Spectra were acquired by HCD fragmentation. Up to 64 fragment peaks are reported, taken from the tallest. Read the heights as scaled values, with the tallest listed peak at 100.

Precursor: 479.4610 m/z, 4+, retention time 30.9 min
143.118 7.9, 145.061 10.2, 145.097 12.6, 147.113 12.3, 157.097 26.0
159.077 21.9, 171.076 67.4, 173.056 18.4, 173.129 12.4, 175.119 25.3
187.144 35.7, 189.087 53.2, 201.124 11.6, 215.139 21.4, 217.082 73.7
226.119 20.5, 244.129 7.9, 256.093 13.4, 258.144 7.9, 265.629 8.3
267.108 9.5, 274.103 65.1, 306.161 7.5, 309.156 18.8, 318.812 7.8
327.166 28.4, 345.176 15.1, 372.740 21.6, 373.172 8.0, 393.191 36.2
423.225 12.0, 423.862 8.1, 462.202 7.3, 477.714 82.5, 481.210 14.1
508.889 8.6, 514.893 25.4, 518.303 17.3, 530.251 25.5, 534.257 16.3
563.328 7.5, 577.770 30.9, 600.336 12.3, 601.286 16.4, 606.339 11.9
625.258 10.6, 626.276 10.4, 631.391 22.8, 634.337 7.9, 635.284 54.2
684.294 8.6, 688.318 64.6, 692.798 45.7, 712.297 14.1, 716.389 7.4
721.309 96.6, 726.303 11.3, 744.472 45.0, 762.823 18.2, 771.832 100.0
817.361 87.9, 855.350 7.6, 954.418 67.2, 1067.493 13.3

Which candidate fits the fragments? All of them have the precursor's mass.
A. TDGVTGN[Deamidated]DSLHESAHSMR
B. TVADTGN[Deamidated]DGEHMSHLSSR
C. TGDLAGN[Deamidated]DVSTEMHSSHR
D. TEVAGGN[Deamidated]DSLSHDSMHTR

A, sequence TDGVTGN[Deamidated]DSLHESAHSMR. Number of matched b and y ions: 25 for A, 2 for B, 3 for C and 1 for D.

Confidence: near certain
Fragment assignments: 145.061 [DG-CO internal] | 157.097 [GV internal] | 159.077 [TG internal] | 173.056 [DG internal] | 173.129 [VT-CO internal] | 175.119 [y1] | 189.087 [a2] | 201.124 [VT internal] | 217.082 [b2] | 256.093 [b3-H2O] | 258.144 [GVT internal] | 265.629 [y4^2+] | 267.108 [HE internal] | 274.103 [b3] | 306.161 [y2] | 318.812 [y8^3+] | 345.176 [a4] | 373.172 [b4] | 393.191 [y3] | 423.862 [y11^3+] | 462.202 [y12^3+] | 477.714 [y8^2+] | 481.210 [y13^3+] | 514.893 [y14^3+] | 530.251 [y4] | 534.257 [y9^2+] | 577.770 [y10^2+] | 601.286 [y5] | 626.276 [y11-H2O^2+] | 635.284 [y11^2+] | 684.294 [b14-H2O^2+] | 688.318 [y6] | 692.798 [y12^2+] | 712.297 [y13-H2O^2+] | 721.309 [y13^2+] | 762.823 [y14-H2O^2+] | 771.832 [y14^2+] | 817.361 [y7] | 954.418 [y8] | 1067.493 [y9]